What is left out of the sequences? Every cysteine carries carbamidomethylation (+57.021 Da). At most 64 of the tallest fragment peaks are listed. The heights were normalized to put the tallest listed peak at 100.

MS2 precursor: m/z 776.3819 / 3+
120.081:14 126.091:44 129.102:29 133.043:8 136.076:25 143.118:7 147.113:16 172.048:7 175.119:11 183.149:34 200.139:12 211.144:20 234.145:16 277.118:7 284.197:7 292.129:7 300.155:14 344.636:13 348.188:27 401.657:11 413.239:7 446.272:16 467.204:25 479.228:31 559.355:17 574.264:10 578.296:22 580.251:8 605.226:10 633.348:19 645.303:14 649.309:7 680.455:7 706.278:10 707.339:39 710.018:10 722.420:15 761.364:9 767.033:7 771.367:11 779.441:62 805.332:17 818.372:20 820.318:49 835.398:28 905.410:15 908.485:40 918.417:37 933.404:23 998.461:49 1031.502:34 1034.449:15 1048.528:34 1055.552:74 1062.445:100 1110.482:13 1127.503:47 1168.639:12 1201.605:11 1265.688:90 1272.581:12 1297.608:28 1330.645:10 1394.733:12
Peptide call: RCCQTNIEPIFEGYISALR - almost certain
Modifications: only the fixed ones; Elemental formula: C100H159N29O31S2; Calculated monoisotopic mass: 2326.1198 Da; Precursor mass error: +1.7 ppm; Explained intensity: 55%; Bond coverage: 13 of 18; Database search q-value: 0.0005; Protein match: Keratin, type II cuticular Hb2 (KRT82, Q9NSB4); Position in protein: 159-177; Organism: Homo sapiens; Precursor neutral mass: 2326.124 Da; Specificity: one end was not made by the enzyme
Assigned peaks: b8+ 1062.45, y11+ 1265.69, y9+ 1055.55, y7+ 779.44, b6+ 820.32, y8+ 908.49, internal PIFEGY 707.34, internal PI-CO 183.15, b7++ 467.20, immonium Y 136.08, b7+ 933.40, internal PI 211.14, y11++ 633.35, y5+ 559.36, y4+ 446.27, a8+ 1034.45, a7+ 905.41, y6+ 722.42, immonium F 120.08, b5-H2O++ 344.64, y12+ 1394.73, y10+ 1168.64, b10+ 1272.58, y1+ 175.12, b6-H2O++ 401.66, b4+ 605.23, b5+ 706.28, b9++ 580.25, immonium C(cam) 133.04, internal FE 277.12

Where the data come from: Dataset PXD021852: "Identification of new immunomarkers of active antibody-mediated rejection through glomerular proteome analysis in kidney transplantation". The biological material was derived from Homo sapiens. Recorded for this sample: material: laser-microdissected glomeruli from FFPE kidney allograft biopsy. The proteins were cleaved with trypsin. Acquisition instrument: Orbitrap Fusion Lumos.